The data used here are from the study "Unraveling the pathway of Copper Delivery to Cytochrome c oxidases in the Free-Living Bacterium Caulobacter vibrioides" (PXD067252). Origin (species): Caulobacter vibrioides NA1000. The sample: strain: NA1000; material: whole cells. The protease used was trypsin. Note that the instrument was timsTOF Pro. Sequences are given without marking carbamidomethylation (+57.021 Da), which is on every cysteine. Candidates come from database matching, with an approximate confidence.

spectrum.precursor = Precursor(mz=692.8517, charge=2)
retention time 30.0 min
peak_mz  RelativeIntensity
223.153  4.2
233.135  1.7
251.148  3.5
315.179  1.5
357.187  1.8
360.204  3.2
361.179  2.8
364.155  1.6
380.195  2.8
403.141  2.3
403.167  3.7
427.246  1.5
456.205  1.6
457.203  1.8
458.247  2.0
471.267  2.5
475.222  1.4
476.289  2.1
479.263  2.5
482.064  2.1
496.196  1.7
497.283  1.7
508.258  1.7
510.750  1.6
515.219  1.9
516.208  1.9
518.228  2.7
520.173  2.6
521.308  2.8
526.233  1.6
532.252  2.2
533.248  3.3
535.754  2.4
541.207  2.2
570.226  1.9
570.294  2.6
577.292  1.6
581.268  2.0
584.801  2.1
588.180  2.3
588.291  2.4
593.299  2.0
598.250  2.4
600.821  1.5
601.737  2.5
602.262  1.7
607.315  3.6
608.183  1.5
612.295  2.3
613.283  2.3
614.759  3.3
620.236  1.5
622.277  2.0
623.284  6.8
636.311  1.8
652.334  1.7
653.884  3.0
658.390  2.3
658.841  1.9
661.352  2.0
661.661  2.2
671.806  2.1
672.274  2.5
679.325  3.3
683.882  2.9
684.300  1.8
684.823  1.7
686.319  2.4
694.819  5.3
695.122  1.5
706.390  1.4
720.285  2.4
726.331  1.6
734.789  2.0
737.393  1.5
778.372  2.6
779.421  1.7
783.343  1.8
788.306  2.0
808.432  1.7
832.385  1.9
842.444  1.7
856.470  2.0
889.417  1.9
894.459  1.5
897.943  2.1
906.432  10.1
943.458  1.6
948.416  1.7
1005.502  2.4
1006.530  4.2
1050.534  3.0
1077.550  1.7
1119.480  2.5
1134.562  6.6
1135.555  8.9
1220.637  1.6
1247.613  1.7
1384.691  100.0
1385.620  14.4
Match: HIEVQVFGDGAGR
Chance of being right: 99%
Modified residues: none
Monoisotopic mass: 1383.6895 Da
Mass error: -0.5 ppm
Matched intensity: 20%
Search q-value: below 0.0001
Protein: Urea carboxylase (CCNA_01905, A0A0H3C9E1)
What each peak is: y9 = 906.432, b11-H2O = 1135.555, y11 = 1134.562, a2 = 223.153, b5 = 607.315, b2 = 251.148, b10-NH3²⁺ = 533.248, y7 = 679.325, y4 = 360.204, b3 = 380.195, y8 = 778.372, b4 = 479.263, y10 = 1005.502, y6 = 532.252, y6-NH3 = 515.219, y9-NH3 = 889.417, b2-H2O = 233.135, b11²⁺ = 577.292, b6 = 706.390, y5 = 475.222